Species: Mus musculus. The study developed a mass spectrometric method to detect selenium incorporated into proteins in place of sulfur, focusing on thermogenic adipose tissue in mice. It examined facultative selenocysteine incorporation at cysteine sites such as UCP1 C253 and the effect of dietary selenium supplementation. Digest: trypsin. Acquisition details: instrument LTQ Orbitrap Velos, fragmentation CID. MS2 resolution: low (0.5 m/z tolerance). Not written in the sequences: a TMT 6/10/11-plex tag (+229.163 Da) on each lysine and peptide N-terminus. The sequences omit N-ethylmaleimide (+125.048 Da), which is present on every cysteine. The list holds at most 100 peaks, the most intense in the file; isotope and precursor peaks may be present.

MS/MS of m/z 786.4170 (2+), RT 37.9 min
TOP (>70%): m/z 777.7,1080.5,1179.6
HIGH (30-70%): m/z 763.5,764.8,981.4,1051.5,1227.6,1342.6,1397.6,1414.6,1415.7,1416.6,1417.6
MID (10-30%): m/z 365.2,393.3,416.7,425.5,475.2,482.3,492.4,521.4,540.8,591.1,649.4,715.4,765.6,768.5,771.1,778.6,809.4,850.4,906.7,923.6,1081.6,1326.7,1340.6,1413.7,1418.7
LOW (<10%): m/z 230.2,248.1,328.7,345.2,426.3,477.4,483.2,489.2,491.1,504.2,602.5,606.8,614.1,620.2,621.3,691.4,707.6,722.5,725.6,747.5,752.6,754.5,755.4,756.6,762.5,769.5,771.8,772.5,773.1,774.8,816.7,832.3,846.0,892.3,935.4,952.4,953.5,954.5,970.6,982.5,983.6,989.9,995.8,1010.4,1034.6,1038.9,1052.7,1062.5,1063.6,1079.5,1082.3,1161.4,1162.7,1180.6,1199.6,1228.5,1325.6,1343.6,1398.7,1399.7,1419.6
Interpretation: YQQNSMVFLGR (very strong, 99%)
Molecular formula: C67[13C]4H111N18[15N]O19S | Error: +4.2 ppm | Matched intensity: 46% | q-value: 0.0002 | Protein match: Two pore calcium channel protein 1 (Tpcn1, Q9EQJ0) | Residues: 751-761 | Taxon: Mus musculus | Observed mass: 1570.819 Da | Order not shown by the fragments: none
Annotated peaks:
ion	m/z
precursor-H2O++	777.7
y10	1179.6
b7	1080.5
b6	981.4
b4	763.5
b10	1397.6
b8	1227.6
y9	1051.5
b1	393.3
y8	923.6
b2	521.4
y4	492.4
y7	809.4
b5	850.4
b3	649.4
y4-NH3	475.2
a1	365.2
b9	1340.6
b7 iso1	1081.6
y10 iso1	1180.6
b6 iso1	982.5
y3	345.2
b8 iso1	1228.5
b7-H2O	1062.5
y9 iso1	1052.7
b10 iso1	1398.7
y6	722.5
b5-H2O	832.3
a8	1199.6
b2-NH3	504.2